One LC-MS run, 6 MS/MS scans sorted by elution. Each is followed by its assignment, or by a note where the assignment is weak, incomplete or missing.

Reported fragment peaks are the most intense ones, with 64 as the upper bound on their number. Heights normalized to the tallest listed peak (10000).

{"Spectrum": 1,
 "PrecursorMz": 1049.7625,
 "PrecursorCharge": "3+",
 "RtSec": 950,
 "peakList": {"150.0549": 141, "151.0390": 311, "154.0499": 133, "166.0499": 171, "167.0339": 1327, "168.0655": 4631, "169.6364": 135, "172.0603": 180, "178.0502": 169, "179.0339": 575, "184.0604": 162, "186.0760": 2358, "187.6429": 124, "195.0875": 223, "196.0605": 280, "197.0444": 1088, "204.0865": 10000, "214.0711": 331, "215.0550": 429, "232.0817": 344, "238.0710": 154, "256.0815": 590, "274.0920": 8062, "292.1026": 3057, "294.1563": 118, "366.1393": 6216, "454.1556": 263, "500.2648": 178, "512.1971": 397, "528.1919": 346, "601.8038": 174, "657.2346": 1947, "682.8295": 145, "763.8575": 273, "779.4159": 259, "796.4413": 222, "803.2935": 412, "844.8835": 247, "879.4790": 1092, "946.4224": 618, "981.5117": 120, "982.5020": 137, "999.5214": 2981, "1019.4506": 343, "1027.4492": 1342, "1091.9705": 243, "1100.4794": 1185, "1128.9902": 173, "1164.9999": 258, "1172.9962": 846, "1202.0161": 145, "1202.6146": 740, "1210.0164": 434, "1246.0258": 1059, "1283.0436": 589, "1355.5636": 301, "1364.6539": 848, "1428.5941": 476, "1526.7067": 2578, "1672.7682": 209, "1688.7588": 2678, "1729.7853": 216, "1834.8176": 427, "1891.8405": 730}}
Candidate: GHVN(+2350.83)ITR (90%)
Fragment ions: 168.0655: HexNAc-2H2O; 186.0760: HexNAc-H2O; 195.0875: b2; 204.0865: HexNAc; 274.0920: NeuAc-H2O; 292.1026: NeuAc; 294.1563: b3; 366.1393: HexHexNAc; 500.2648: Y1++; 512.1971: HexHexNAcFuc; 528.1919: Hex2HexNAc; 601.8038: Y2++; 657.2346: HexHexNAcNeuAc; 682.8295: Y3++; 763.8575: Y4++; 796.4413: Y0; 844.8835: Y5++; 999.5214: Y1; 1202.6146: Y2; 1364.6539: Y3; 1526.7067: Y4; 1688.7588: Y5

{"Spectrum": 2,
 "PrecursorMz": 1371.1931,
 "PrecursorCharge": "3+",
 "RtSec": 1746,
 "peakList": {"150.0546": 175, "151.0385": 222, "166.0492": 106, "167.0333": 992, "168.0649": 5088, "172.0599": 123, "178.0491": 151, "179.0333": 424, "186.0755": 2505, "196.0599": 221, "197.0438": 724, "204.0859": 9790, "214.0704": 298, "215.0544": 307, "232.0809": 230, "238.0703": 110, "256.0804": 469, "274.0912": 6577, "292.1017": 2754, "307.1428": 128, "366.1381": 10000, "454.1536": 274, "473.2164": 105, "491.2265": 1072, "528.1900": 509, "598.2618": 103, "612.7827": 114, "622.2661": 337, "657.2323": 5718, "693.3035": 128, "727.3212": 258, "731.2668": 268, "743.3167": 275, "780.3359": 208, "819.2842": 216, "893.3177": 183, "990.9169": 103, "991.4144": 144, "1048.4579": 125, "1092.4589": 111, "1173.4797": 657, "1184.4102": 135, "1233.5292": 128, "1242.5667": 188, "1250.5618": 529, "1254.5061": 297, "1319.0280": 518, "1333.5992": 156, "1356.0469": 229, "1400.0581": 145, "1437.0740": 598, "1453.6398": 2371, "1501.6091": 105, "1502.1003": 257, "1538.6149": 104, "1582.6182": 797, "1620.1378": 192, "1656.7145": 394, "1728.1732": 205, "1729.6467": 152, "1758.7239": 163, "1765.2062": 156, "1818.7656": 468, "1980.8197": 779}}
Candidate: LGN(+2861.00)WSAMPSC(+57.02)K (90%)
Fragment ions: 168.0649: HexNAc-2H2O; 186.0755: HexNAc-H2O; 204.0859: HexNAc; 274.0912: NeuAc-H2O; 292.1017: NeuAc; 307.1428: y2; 366.1381: HexHexNAc; 473.2164: y4-H2O; 491.2265: y4; 528.1900: Hex2HexNAc; 622.2661: y5; 657.2323: HexHexNAcNeuAc; 693.3035: y6; 727.3212: Y1++; 743.3167: b7-NH3; 780.3359: y7; 990.9169: Y4++; 991.4144: Y4++ iso1; 1250.5618: Y0; 1453.6398: Y1; 1656.7145: Y2; 1818.7656: Y3; 1980.8197: Y4

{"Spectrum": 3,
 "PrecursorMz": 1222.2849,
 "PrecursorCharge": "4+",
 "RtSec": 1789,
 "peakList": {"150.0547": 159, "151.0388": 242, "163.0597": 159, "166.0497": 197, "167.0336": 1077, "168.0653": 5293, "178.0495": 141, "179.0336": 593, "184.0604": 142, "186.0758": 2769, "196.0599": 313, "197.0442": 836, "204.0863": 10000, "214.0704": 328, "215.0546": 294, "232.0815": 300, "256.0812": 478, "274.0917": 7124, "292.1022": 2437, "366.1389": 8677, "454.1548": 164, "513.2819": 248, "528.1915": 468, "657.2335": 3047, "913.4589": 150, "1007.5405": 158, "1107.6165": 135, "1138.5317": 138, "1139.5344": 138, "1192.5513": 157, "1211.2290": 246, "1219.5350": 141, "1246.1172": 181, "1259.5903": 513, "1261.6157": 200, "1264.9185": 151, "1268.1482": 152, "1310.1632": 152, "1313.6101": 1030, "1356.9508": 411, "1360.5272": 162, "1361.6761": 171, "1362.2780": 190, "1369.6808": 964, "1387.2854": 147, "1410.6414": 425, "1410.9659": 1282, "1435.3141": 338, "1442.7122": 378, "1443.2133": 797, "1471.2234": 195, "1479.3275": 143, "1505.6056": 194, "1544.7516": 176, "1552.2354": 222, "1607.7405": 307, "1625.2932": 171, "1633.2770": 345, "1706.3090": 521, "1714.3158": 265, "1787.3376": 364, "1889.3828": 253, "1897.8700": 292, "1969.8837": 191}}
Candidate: unidentified

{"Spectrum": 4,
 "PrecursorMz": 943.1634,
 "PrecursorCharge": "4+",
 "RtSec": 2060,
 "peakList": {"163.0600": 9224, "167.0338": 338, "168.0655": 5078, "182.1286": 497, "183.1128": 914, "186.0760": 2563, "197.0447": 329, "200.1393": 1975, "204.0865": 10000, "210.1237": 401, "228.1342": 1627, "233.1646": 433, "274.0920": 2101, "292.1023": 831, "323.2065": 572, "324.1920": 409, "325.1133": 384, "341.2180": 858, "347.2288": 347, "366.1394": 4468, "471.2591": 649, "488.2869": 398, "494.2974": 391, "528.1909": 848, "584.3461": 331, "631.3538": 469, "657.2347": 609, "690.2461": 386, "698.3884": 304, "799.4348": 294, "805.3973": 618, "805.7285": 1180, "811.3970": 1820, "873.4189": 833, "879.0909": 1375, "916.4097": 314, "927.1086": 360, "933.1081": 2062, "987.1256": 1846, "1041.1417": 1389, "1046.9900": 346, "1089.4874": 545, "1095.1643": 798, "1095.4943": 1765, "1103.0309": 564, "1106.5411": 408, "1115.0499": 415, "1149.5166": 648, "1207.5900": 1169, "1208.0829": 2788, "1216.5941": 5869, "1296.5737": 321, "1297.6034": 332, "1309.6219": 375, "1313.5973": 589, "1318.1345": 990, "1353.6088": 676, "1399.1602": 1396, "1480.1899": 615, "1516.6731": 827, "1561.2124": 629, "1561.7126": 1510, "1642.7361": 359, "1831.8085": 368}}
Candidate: QVLFLDTVYGNC(+57.02)STHFTVK plus an N-glycan near 1541 Da; its composition is open (90%)
Fragment ions: 168.0655: HexNAc-2H2O; 186.0760: HexNAc-H2O; 200.1393: a2; 204.0865: HexNAc; 210.1237: b2-H2O; 228.1342: b2; 323.2065: b3-H2O; 324.1920: b3-NH3; 341.2180: b3; 347.2288: y3; 366.1394: HexHexNAc; 471.2591: b4-NH3; 488.2869: b4; 494.2974: y4; 528.1909: Hex2HexNAc; 584.3461: b5-NH3; 631.3538: y5; 698.3884: b6-H2O; 799.4348: b7-H2O; 811.3970: Y1+++; 879.0909: Y2+++; 933.1081: Y3+++; 987.1256: Y4+++; 1041.1417: Y5+++; 1115.0499: Y0++; 1216.5941: Y1++; 1296.5737: y11-NH3; 1313.5973: y11; 1318.1345: Y2++; 1399.1602: Y3++; 1480.1899: Y4++; 1561.2124: Y5++; 1561.7126: Y5++ iso1

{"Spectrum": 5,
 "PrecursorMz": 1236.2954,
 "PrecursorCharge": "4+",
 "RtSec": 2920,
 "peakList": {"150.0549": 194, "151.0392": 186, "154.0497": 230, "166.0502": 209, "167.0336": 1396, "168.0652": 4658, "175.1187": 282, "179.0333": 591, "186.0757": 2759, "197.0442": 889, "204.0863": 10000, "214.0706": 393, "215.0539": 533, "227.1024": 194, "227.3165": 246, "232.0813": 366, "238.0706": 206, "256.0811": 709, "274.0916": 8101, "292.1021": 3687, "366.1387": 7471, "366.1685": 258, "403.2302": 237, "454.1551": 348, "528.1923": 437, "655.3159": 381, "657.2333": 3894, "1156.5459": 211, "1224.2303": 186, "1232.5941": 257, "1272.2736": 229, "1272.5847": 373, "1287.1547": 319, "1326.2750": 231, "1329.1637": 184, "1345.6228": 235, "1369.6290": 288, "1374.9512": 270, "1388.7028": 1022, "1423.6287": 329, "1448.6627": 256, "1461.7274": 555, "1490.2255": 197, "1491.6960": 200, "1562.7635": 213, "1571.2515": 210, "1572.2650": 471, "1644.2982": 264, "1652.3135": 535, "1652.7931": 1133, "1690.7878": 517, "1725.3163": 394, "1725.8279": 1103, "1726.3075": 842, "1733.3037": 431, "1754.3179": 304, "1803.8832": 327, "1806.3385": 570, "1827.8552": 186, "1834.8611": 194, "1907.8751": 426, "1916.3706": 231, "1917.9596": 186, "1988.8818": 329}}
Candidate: VTQNLTLIEESLTSEFIHDIDR with an N-glycan of about 2368 Da, composition not settled, taking the precursor as the M+1 isotope peak (90%)
Fragment ions: 168.0652: HexNAc-2H2O; 175.1187: y1; 186.0757: HexNAc-H2O; 204.0863: HexNAc; 274.0916: NeuAc-H2O; 292.1021: NeuAc; 366.1387: HexHexNAc; 403.2302: y3; 528.1923: Hex2HexNAc; 655.3159: y5; 657.2333: HexHexNAcNeuAc; 1232.5941: y10; 1287.1547: Y0++; 1388.7028: Y1++; 1461.7274: Y1+Fuc++; 1490.2255: Y2++; 1571.2515: Y3++; 1652.3135: Y4++; 1690.7878: y14; 1733.3037: Y5++; 1803.8832: y15

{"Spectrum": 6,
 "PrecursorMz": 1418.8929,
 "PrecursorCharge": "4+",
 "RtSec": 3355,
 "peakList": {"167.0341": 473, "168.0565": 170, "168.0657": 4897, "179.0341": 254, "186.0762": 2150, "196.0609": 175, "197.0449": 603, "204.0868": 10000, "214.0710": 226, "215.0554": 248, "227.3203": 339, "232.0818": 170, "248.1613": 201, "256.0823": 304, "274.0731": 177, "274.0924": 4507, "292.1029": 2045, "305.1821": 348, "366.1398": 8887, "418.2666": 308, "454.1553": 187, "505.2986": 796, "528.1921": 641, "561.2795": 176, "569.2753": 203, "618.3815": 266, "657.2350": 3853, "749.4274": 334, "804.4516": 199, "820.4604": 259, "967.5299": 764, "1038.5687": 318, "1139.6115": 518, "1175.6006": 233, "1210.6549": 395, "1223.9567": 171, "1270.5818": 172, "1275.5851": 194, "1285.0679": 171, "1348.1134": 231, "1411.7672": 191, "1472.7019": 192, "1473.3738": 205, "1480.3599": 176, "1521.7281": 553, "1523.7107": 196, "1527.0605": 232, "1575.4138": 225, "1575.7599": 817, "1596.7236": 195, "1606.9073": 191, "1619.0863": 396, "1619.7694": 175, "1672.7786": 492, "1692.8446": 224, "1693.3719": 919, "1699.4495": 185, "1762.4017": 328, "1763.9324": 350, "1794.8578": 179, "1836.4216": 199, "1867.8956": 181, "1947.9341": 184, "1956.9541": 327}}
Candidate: no confident match

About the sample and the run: Experimental condition: material: plasma. Digest: trypsin. Note that fragmentation was by HCD.